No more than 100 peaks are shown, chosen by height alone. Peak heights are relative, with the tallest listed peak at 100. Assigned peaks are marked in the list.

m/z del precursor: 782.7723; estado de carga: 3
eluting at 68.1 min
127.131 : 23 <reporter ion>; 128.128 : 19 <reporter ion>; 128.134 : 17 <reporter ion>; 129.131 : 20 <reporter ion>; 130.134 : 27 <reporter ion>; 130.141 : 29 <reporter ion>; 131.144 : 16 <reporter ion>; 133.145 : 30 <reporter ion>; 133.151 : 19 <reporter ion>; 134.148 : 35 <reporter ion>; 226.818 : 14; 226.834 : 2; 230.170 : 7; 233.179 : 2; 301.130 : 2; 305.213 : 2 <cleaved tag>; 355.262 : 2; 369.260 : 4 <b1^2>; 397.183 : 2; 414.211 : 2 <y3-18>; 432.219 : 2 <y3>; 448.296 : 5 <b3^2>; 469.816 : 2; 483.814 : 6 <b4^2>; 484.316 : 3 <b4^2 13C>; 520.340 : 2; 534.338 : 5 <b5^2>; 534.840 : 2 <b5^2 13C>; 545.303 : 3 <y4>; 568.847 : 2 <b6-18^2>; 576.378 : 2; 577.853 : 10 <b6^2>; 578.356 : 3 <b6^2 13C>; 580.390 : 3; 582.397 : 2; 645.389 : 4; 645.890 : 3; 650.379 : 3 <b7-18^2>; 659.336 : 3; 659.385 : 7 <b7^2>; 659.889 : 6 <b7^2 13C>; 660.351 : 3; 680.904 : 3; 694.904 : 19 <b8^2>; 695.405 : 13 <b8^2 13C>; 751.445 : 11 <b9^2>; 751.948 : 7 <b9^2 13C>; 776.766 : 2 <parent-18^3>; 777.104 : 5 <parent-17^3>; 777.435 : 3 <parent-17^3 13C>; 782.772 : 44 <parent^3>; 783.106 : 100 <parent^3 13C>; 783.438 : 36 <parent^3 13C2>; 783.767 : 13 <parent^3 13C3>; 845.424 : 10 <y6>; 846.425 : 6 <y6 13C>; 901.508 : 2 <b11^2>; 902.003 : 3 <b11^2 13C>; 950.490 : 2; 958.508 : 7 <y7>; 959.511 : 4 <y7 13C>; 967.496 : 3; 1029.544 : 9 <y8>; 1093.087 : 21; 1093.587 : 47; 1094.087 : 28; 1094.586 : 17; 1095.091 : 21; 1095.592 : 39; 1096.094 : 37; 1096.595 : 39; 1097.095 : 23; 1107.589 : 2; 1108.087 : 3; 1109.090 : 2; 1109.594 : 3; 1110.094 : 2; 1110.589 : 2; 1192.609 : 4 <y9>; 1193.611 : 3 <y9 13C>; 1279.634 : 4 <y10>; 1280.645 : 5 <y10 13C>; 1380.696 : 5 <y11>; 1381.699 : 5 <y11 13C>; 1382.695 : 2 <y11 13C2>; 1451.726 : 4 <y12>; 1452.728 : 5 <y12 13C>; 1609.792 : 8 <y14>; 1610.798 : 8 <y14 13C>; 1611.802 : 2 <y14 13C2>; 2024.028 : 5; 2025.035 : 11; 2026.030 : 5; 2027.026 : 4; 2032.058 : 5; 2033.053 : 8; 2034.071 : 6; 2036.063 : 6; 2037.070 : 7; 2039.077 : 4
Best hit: [TMTpro]-K[TMTpro]GTATSYAIWNLQER
Match confidence: high
Mass error: -1.6 ppm; Matched intensity: 61%; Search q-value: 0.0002; Organism: Bdellovibrio bacteriovorus; Neutral mass: 2345.295 Da; Residues whose order the peaks leave open: G2-T3, W10-N11, Q13-R15

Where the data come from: Taxonomy: Bdellovibrio bacteriovorus HD100. Sample conditions: strain: HD100 and K-12 MG1655; material: cell pellet; genotype: wild type; medium: Ca/HEPES buffer. Protease: trypsin. These spectra were measured on Orbitrap Fusion Lumos.